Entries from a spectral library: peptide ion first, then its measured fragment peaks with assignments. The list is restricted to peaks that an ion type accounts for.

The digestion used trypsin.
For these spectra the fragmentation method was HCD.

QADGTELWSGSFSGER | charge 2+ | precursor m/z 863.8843
158.0920	33 y1-NH3
172.1080	85 a2
175.1184	200 y1
182.0926	65 b2-H2O
183.0767	37 b2-NH3
200.1026	88 b2
213.0885	34 int. TE-H2O
231.0970	36 int. TE
297.1191	89 b3-H2O
315.1305	40 b3
355.1235	44 b4-NH3
456.1704	98 b5-NH3
473.1998	46 b5
584.2275	74 b6-H2O
595.2846	70 y5
602.2428	75 b6
697.3105	124 b7-H2O
739.3376	307 y7
826.3668	975 y8
854.8809	565 prec-H2O++
1012.4470	1000 y9
1125.5248	703 y10
1236.5532	177 y11-H2O
1254.5818	363 y11
1355.6163	66 y12
1412.6340	236 y13
1527.6846	334 y14
How sure: 0.99

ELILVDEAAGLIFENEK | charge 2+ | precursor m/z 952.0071
147.1125	28 y1
185.1648	79 int. LV-CO
199.1806	103 int. LI-CO
213.1602	53 int. LV
215.1040	18 int. VD
215.1391	385 a2
225.1238	88 b2-H2O
227.1751	188 int. LI
243.1341	1000 b2
244.0934	51 int. EN
245.0764	46 int. DE
258.1454	43 y2-H2O
276.1572	28 y2
277.1186	25 int. FE
284.1960	26 int. GLI
313.1887	21 int. AAGL
316.1143	79 int. DEA
326.2430	24 int. ILV
328.1867	55 int. LVD
328.2228	20 a3
338.2079	241 b3-H2O
340.2581	45 int. LIL
344.1449	15 int. VDE
355.2337	16 int. AGLI
356.2182	768 b3
373.1719	82 y3-NH3
390.1978	237 y3
391.1585	38 int. FEN
441.3092	26 a4
451.2946	99 b4-H2O
457.2275	27 int. LVDE
469.3023	221 b4
501.2331	68 y4-H2O
519.2415	231 y4
540.3766	19 a5
550.3611	67 b5-H2O
568.3754	70 b5
649.2835	67 y5-NH3
666.3100	630 y5
779.3944	264 y6
892.4755	128 y7
932.4731	18 y8-NH3
949.4998	445 y8
1011.5298	24 b10
1020.5364	338 y9
1091.5669	226 y10
1202.6121	60 y11-H2O
1220.6206	177 y11
1335.6432	633 y12
1416.7061	20 y13-H2O
1417.6945	21 y13-NH3
1434.7104	333 y13
1547.7947	231 y14
How sure: 0.99

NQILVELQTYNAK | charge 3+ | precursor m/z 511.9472
147.1127	260 y1
185.1653	204 int. LV-CO
199.1803	324 int. IL-CO
201.1238	53 y2-NH3
213.1596	123 int. LV
215.1387	269 int. EL-CO
218.1499	254 y2
225.1227	54 int. EL-H2O
226.0819	210 b2-NH3
227.1747	211 int. IL
229.1182	111 int. VE
237.1232	120 int. TY-CO
242.1499	109 int. QI
243.1091	971 b2
243.1336	145 int. EL
265.1185	59 int. TY
278.1151	111 int. YN
315.1667	213 y3-NH3
332.1930	447 y3
339.1673	149 b3-NH3
349.1511	41 int. YNA
353.6783	183 y6-H2O++
356.1921	1000 b3
379.1621	151 int. TYN
450.1968	43 int. TYNA
452.2522	202 b4-NH3
469.2766	461 b4
477.2423	110 y4-H2O
495.2570	471 y4
551.3181	128 b5-NH3
568.3519	216 b5
596.3027	995 y5
680.3647	111 b6-NH3
697.3909	187 b6
706.3567	143 y6-H2O
707.3380	527 y6-NH3
724.3604	354 y6
819.4359	97 y7-H2O
837.4513	141 y7
948.4815	246 y8-H2O
949.4719	61 y8-NH3
966.4821	93 y8
How sure: 0.99

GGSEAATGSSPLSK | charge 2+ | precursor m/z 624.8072
147.1123	65 y1
184.0715	218 b3-H2O
189.0863	42 int. SE-CO
199.0708	248 int. SE-H2O
201.0864	43 int. EA
202.0815	197 b3
217.0818	226 int. SE
234.1448	249 y2
270.1085	179 int. SEA-H2O
288.1186	94 int. SEA
298.1771	66 int. SPL
303.1313	65 a4
313.1138	345 b4-H2O
329.1427	44 int. GSSP
331.1238	66 b4
374.1652	64 a5
384.1505	321 b5-H2O
402.1644	155 b5
444.2818	877 y4
455.1895	237 b6-H2O
531.3131	280 y5
618.3505	217 y6
675.3677	800 y7
758.4058	56 y8-H2O
776.4127	1000 y8
829.4454	169 y9-H2O
847.4496	995 y9
900.4771	96 y10-H2O
918.4881	708 y10
How sure: 0.99

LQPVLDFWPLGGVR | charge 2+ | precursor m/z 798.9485
159.0913	107 W immonium
175.1188	42 y1
214.1549	29 a2
225.1234	168 b2-NH3
242.1499	389 b2
310.2130	100 int. PVL
339.2038	72 b3
376.1879	38 int. LDF
425.2390	212 int. PVLD
572.3095	95 int. PVLDF
581.3397	79 y6-NH3
598.3663	658 y6
678.3807	119 y12++
758.3823	98 int. PVLDFW
784.4453	334 y7
931.5170	523 y8
1028.5227	106 y9-H2O
1046.5409	454 y9
1141.6129	28 y10-H2O
1159.6251	623 y10
1258.7024	103 y11
1355.7489	1000 y12
How sure: 0.99

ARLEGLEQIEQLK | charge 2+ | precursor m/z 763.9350
147.1123	658 y1
260.1956	237 y2
640.3781	170 b6
769.4192	239 b7
887.4885	364 y7
897.4803	887 b8
982.5720	296 y8-H2O
1000.5699	341 y8
1010.5708	321 b9
1139.5978	1000 b10
1267.6749	605 b11
1380.7440	337 b12
How sure: 0.90